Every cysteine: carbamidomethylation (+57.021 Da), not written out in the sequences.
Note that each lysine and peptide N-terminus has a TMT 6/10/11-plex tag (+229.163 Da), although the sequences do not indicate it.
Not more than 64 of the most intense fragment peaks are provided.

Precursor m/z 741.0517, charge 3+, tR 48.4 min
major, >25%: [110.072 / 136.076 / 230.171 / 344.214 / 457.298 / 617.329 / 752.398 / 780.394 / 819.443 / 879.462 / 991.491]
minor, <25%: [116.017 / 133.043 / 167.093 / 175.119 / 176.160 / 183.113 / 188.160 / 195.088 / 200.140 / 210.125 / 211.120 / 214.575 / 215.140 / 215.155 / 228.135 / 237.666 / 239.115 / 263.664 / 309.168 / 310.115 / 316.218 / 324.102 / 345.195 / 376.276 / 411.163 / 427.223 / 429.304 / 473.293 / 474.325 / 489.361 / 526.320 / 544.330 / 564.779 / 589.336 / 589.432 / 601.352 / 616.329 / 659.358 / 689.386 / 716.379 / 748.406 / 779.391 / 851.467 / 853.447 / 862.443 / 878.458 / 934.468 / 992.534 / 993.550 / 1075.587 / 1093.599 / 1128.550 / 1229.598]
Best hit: NICYVITHGDAKDQE
Match confidence: very high
Elemental formula: C90[13C]8H155N23[15N]2O31S; Precursor error: +3.7 ppm; Cleavages seen: 11 of 14; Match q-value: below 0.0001; Measured neutral mass: 2220.133 Da
Marked peaks: 110.07: immonium H, 780.39: b4, 617.33: b3, 879.46: b5, 136.08: immonium Y, 230.17: cleaved tag, 819.44: y5, 991.49: y7, 457.30: b2, 344.21: b1, 752.40: a4, 544.33: int DAK, 429.30: a2, 195.09: int HG, 239.12: int TH, 934.47: y6, 851.47: a5, 589.34: a3, 748.41: y4, 133.04: immonium C(cam), 167.09: int HG-CO, 1128.55: y8, 1093.60: b7, 1075.59: b7-H2O, 564.78: y8 2+, 601.35: int KDQ, 316.22: a1, 310.12: int HGD, 862.44: b5-NH3, 659.36: int DAKD, 411.16: int THGD, 473.29: int KD, 324.10: int CY, 211.12: int TH-CO, 1229.60: y9, 215.14: int IT

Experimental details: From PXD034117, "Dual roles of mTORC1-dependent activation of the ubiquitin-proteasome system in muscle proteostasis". Material from Mus musculus was analysed. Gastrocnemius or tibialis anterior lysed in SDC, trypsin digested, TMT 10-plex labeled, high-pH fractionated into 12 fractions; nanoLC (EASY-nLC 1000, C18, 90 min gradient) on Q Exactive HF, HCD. The proteins had been digested by trypsin. Instrument for these spectra: Q Exactive HF.